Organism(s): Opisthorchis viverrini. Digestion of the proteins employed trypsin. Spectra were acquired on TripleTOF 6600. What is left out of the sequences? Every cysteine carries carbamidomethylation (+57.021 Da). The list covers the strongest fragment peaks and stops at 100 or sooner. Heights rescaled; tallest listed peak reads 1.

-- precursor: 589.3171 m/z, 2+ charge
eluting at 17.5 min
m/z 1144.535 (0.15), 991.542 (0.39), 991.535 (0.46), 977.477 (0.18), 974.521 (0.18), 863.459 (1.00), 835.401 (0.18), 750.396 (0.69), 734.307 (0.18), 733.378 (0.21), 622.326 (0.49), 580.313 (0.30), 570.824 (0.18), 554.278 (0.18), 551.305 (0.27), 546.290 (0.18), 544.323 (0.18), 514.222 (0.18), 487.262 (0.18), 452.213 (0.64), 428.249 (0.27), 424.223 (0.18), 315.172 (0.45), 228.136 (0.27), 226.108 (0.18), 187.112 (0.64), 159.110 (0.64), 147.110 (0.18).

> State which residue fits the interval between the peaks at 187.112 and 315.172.
A residue mass of 128.059, that of glutamine (Q), matches the observed gap of 128.060.

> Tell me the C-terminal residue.
K (lysine).

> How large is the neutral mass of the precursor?
Evaluating 2 × (m/z − 1.00728) gives 1176.620 Da.

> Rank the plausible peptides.
* SVQLQAVGM(ox)TK - very strong, 99%

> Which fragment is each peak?
y1 +K at 147.110, y4 +GM(ox)T at 452.213, y5 +V at 551.305, y6 +A at 622.326, y7 +Q at 750.396, y8 +L at 863.459, y9 +Q at 991.535, b2 +SV at 187.112, b3 +Q at 315.172, b4 +L at 428.249, y7-NH3 at 733.378, y9-NH3 at 974.521, y9-H2O^2 at 487.262, a2 at 159.110, prec-H2O^2 at 580.313, int VQ at 228.136

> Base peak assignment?
Ion: y8. m/z: 863.459. Corresponds to the last 8 residues (LQAVGMTK), charge 1+.

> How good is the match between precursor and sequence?
Compared with the calculated m/z (589.3159), the error amounts to +2.0 ppm.